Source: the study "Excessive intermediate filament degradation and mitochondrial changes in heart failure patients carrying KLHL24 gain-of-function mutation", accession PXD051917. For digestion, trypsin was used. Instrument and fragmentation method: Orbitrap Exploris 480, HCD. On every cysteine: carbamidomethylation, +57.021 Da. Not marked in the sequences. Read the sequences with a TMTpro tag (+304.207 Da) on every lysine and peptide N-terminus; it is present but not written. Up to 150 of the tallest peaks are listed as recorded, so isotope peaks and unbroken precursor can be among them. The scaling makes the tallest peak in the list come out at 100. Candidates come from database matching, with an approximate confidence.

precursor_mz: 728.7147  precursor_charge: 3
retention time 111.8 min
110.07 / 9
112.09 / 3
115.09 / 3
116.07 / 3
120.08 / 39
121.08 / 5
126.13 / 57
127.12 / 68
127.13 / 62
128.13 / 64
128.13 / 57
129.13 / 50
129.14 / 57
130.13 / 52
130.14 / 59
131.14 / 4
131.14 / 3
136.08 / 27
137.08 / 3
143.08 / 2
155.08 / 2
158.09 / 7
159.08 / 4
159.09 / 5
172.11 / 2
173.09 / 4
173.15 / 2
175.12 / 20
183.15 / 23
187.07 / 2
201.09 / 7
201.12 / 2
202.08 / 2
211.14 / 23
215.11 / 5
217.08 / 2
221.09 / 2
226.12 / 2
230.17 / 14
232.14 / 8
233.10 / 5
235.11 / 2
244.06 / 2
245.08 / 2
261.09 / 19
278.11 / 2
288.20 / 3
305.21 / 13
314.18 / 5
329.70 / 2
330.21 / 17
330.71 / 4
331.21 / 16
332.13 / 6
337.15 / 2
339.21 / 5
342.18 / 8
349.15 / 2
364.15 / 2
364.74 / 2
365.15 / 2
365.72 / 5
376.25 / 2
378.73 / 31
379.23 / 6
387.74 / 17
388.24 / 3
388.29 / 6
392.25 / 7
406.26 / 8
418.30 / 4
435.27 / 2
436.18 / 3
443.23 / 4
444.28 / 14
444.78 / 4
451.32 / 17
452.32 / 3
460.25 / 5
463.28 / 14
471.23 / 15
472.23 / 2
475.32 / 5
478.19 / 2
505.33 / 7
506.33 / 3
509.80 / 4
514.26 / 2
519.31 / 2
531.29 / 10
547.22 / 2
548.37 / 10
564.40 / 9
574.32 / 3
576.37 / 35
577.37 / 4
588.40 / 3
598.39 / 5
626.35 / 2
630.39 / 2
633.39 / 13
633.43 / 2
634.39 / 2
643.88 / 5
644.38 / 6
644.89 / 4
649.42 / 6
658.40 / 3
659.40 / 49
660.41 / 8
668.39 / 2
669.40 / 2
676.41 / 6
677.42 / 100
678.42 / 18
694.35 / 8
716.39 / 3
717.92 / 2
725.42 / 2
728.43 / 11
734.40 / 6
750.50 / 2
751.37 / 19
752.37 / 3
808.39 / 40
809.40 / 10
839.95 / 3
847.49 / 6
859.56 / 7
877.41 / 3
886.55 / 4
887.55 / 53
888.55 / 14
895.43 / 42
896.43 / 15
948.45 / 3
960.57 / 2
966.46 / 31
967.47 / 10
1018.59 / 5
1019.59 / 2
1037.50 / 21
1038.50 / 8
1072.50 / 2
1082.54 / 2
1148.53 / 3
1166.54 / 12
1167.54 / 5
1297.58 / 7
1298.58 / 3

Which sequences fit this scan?
TGLTPLMEAASGGYAEVGR
Chance of being right: 99%

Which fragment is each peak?
112.09 (immonium R-NH3), 115.09 (internal AA-CO), 126.13 (reporter ion), 127.12 (reporter ion), 127.13 (reporter ion), 128.13 (reporter ion), 128.13 (reporter ion), 129.13 (reporter ion), 129.14 (reporter ion), 130.13 (reporter ion), 130.14 (reporter ion), 131.14 (reporter ion), 131.14 (reporter ion), 136.08 (immonium Y), 137.08 (immonium Y 13C), 143.08 (internal AA), 158.09 (y1-NH3), 159.08 (internal AS), 173.09 (internal EA-CO), 175.12 (y1), 183.15 (internal PL-CO), 201.09 (internal EA), 202.08 (internal SGG), 211.14 (internal PL), 215.11 (y2-NH3), 221.09 (internal GY), 232.14 (y2), 233.10 (internal ME-CO), 235.11 (internal YA), 261.09 (internal ME), 278.11 (internal GGY), 305.21 (intact tag), 314.18 (y3-NH3), 332.13 (internal MEA), 342.18 (internal PLM), 349.15 (internal GGYA), 364.15 (internal YAE), 365.15 (internal SGGY), 406.26 (b1), 443.23 (internal TPLM), 460.25 (y4), 463.28 (b2), 471.23 (internal PLME), 472.23 (internal PLME 13C), 514.26 (y5-NH3), 531.29 (y5), 548.37 (a3), 576.37 (b3), 577.37 (b3 13C), 649.42 (a4), 659.40 (b4-H2O), 660.41 (b4-H2O 13C), 677.42 (b4), 678.42 (b4 13C), 694.35 (y6), 751.37 (y7), 752.37 (y7 13C), 808.39 (y8), 809.40 (y8 13C), 859.56 (a6), 877.41 (y9-H2O), 887.55 (b6), 888.55 (b6 13C), 895.43 (y9), 896.43 (y9 13C), 948.45 (y10-H2O), 966.46 (y10), 967.47 (y10 13C), 1018.59 (b7), 1019.59 (b7 13C), 1037.50 (y11), 1038.50 (y11 13C), 1148.53 (y12-H2O), 1166.54 (y12), 1167.54 (y12 13C), 1297.58 (y13), 1298.58 (y13 13C)

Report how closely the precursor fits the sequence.
Since the calculated m/z is 728.7145, the error works out to +0.3 ppm.